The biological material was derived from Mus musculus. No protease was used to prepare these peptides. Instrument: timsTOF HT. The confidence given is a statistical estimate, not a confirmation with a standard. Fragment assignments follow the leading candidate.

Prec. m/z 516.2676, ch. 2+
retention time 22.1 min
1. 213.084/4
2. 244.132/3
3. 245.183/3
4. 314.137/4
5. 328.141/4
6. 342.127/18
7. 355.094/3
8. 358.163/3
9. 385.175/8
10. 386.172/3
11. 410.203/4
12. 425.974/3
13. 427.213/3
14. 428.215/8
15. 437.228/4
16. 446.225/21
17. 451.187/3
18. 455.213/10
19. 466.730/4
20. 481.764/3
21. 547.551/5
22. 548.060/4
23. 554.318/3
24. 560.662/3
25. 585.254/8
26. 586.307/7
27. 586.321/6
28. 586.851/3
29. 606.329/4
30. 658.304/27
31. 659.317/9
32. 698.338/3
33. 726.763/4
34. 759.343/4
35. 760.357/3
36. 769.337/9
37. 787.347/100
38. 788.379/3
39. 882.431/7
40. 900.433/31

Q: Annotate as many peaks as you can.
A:
- y2 +LL, 245.183
- y5 +PDE, 586.307
- b2 +KD, 244.132
- b4 +TT, 446.225
- b6 +PD, 658.304
- b7 +E, 787.347
- b8 +L, 900.433
- b4-18, 428.215
- b7-18, 769.337
- b7-18^2+, 385.175
- b8-18, 882.431
- internal-TPD, 314.137
- internal-PDE, 342.127
- internal-DEL, 358.163
- internal-PDEL, 455.213

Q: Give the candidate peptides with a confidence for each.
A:
  KDTTPDELL	very high